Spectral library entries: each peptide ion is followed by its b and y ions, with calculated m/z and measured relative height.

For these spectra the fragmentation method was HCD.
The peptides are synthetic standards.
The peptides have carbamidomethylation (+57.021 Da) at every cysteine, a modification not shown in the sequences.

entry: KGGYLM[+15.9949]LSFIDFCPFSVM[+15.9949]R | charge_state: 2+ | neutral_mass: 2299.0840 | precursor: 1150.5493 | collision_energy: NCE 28
#Peak m/z | rel. int. | label
1059.475 | 100 | y8
1241.623 | 83 | b11
1174.502 | 81 | y9
1521.687 | 74 | y12
752.376 | 71 | y6
519.293 | 67 | b5
779.412 | 58 | b7
1434.654 | 56 | y11
1287.586 | 47 | y10
1634.771 | 46 | y13
1126.597 | 46 | b10
912.407 | 41 | y7
866.444 | 38 | b8
175.119 | 31 | y1
666.328 | 26 | b6
1013.512 | 26 | b9
1548.723 | 26 | b13
406.208 | 23 | b4
1781.806 | 18 | y14
508.255 | 17 | y4
1388.692 | 10 | b12
421.223 | 9 | y3

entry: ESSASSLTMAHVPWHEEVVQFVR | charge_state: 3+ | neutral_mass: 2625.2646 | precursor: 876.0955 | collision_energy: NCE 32
#Peak m/z | rel. int. | label
1425.727 | 100 | y11
876.494 | 26 | y7
1005.536 | 22 | y8
713.367 | 22 | y11++
571.801 | 20 | y9++
982.994 | 16 | y16++
1126.568 | 15 | y19++
1142.595 | 12 | y9
1083.052 | 11 | y18++
762.902 | 10 | y12++
175.119 | 10 | y1
648.383 | 8 | y5
1039.536 | 8 | y17++
866.950 | 8 | y14++
217.082 | 7 | b2
747.451 | 7 | y6
1524.796 | 7 | y12
932.470 | 6 | y15++
875.896 | 6 | b16++
1661.855 | 6 | y13
1328.675 | 5 | y10
304.114 | 5 | b3
831.431 | 5 | y13++
1162.086 | 5 | y20++
664.841 | 4 | y10++
1205.602 | 4 | y21++
421.256 | 3 | y3
549.314 | 3 | y4
1102.483 | 3 | b11
1732.892 | 3 | y14
375.151 | 2 | b4

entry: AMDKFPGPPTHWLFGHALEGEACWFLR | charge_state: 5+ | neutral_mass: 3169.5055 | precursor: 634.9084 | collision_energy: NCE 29
#Peak m/z | rel. int. | label
621.351 | 100 | y4
435.271 | 90 | y3
773.705 | 42 | b21+++
288.203 | 29 | y2
797.384 | 26 | b22+++
391.194 | 25 | y5++
175.119 | 19 | y1
593.275 | 18 | b5
730.691 | 17 | b20+++
781.381 | 17 | y5
630.975 | 15 | b17+++
711.684 | 12 | b19+++
446.207 | 9 | b4
607.296 | 8 | b16+++
311.179 | 8 | y4++
668.670 | 6 | b18+++
218.139 | 5 | y3++
590.284 | 5 | b11++
203.085 | 5 | b2
945.959 | 5 | b17++
852.419 | 4 | y6
1195.573 | 4 | b22++
747.349 | 4 | b7
683.324 | 4 | b12++
1002.501 | 4 | b18++
910.440 | 3 | b16++
739.866 | 3 | b13++
1160.054 | 3 | b21++
318.112 | 3 | b3
773.367 | 2 | y13++
374.178 | 2 | b7++
813.400 | 2 | b14++
426.713 | 2 | y6++
1067.022 | 2 | b19++
471.231 | 1 | b9++

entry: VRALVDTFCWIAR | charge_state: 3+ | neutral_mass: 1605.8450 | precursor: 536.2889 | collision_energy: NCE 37
#Peak m/z | rel. int. | label
705.350 | 100 | y5
654.393 | 91 | b6
545.319 | 90 | y4
175.119 | 68 | y1
755.441 | 62 | b7
359.240 | 50 | y3
539.366 | 28 | b5
246.156 | 27 | y2
440.298 | 26 | b4
902.509 | 18 | b8
852.419 | 17 | y6
353.179 | 7 | y5++

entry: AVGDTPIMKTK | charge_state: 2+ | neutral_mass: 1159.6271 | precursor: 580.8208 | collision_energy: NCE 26
#Peak m/z | rel. int. | label
990.529 | 100 | y9
495.768 | 53 | y9++
717.433 | 43 | y6
171.113 | 35 | b2
818.480 | 22 | y7
545.302 | 20 | y10++
147.113 | 7 | y1
933.507 | 7 | y8
409.744 | 6 | y7++
248.160 | 6 | y2
467.257 | 6 | y8++
343.161 | 6 | b4
444.209 | 5 | b5
228.134 | 5 | b3
376.255 | 4 | y3

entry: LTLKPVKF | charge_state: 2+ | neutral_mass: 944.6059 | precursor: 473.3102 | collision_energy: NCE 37
#Peak m/z | rel. int. | label
490.302 | 100 | y4
294.181 | 72 | y2
166.086 | 48 | y1
215.139 | 36 | b2
618.397 | 34 | y5
832.529 | 19 | y7
731.481 | 16 | y6
393.250 | 9 | y3
553.371 | 8 | b5
416.768 | 7 | y7++
652.439 | 6 | b6
456.318 | 4 | b4
309.702 | 2 | y5++
328.223 | 2 | b3
780.534 | 1 | b7
390.771 | 1 | b7++

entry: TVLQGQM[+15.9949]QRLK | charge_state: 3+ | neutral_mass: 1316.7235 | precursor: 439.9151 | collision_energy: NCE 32
#Peak m/z | rel. int. | label
559.311 | 100 | y9++
201.123 | 76 | b2
876.472 | 60 | y7
438.740 | 42 | y7++
502.769 | 40 | y8++
147.113 | 17 | y1
544.357 | 17 | y4
691.392 | 12 | y5
416.298 | 10 | y3
260.197 | 8 | y2
1004.531 | 6 | y8
608.845 | 6 | y10++
819.451 | 5 | y6
314.207 | 5 | b3
346.200 | 4 | y5++
410.229 | 3 | y6++
442.266 | 1 | b4

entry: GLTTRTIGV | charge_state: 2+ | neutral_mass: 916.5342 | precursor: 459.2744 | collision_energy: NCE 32
#Peak m/z | rel. int. | label
747.436 | 100 | y7
646.388 | 33 | y6
175.108 | 25 | y2
630.357 | 20 | b6
171.113 | 16 | b2
743.441 | 14 | b7
545.341 | 14 | y5
118.086 | 13 | y1
800.462 | 8 | b8
529.309 | 6 | b5
272.160 | 3 | b3
288.192 | 2 | y3
273.174 | 2 | y5++
374.222 | 1 | y7++

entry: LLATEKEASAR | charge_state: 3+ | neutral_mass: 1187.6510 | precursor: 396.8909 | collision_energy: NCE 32
#Peak m/z | rel. int. | label
533.268 | 100 | y5
404.225 | 62 | y4
481.749 | 59 | y9++
661.363 | 58 | y6
446.230 | 41 | y8++
790.405 | 32 | y7
331.185 | 29 | y6++
538.291 | 20 | y10++
227.175 | 19 | b2
333.188 | 18 | y3
175.119 | 16 | y1
891.453 | 13 | y8
395.706 | 11 | y7++
246.156 | 5 | y2
962.490 | 3 | y9
298.213 | 1 | b3
167.098 | 1 | y3++
507.777 | 1 | b10++